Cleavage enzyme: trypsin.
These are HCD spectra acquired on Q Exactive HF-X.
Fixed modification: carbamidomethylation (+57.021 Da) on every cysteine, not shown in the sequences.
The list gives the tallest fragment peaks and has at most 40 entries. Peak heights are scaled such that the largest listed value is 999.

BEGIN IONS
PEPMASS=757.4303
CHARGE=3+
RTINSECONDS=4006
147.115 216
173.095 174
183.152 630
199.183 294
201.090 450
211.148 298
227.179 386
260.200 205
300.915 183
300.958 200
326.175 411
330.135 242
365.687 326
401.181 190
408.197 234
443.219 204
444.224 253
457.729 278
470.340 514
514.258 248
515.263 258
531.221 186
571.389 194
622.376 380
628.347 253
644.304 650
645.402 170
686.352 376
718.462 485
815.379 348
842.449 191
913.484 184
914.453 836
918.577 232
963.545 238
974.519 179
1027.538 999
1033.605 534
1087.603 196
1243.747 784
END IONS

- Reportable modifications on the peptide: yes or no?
  Yes, namely oxidation on M4.

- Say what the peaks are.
  147.115 [y1], 183.152 [PI-CO internal], 199.183 [IL-CO internal], 211.148 [PI internal], 227.179 [IL internal], 260.200 [y2], 326.175 [PID internal], 401.181 [b3], 408.197 [b7^2+], 457.729 [b8^2+], 470.340 [y4], 571.389 [y5], 622.376 [y11^2+], 718.462 [y6], 815.379 [b7], 914.453 [b8], 918.577 [y8], 1027.538 [b9], 1033.605 [y9], 1243.747 [y11]

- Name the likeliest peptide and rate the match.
    REDM(+15.99)PIGVLPIDSIFTPILK, 99%

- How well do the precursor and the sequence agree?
  Calculated m/z: 757.4203; error: +13.1 ppm.

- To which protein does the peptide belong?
  DNA-directed RNA polymerase subunit alpha (rpoA, A0A1D2KUK9, Brochothrix thermosphacta), residues 156 to 175.

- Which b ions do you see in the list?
  b3, b7, b8 and b9.

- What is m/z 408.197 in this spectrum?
  Ion: b7^2+. m/z: 408.197. Corresponds to the first 7 residues (REDMPIG), charge 2+.